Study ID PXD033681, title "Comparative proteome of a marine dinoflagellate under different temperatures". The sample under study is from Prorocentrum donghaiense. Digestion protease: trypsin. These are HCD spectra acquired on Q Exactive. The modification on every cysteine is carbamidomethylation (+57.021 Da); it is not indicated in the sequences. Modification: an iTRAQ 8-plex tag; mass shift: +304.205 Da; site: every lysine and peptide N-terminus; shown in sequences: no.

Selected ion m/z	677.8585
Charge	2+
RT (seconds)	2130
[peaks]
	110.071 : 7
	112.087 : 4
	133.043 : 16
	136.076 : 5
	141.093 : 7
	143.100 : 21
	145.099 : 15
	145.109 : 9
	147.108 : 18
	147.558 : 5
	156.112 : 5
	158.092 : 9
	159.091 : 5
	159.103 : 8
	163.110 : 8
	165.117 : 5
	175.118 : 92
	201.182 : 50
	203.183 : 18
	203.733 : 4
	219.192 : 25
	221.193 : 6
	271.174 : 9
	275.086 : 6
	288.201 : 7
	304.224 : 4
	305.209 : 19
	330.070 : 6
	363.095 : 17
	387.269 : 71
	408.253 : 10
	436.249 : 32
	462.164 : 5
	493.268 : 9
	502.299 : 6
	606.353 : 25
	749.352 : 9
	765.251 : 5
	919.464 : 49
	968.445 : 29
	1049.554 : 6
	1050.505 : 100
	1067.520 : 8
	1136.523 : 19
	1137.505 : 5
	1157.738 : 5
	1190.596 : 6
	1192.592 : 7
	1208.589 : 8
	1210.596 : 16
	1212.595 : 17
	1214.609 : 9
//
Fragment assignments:
175.118 y1
288.201 y2
387.269 y3
502.299 y4
749.352 y6
919.464 y8
436.249 b1
493.268 b2
606.353 b3
968.445 b6
1067.520 b7
158.092 y1-NH3
271.174 y2-NH3
408.253 a1
363.095 int. CSD
462.164 int. CSDV
112.087 Imm-R-NH3
133.043 Imm-C(cam)
305.209 tag ion
Assignment: MGLCSDVLR, 0.99
Elemental formula: C49[13C]7H99N16[15N]O17S2; Explained intensity: 49%; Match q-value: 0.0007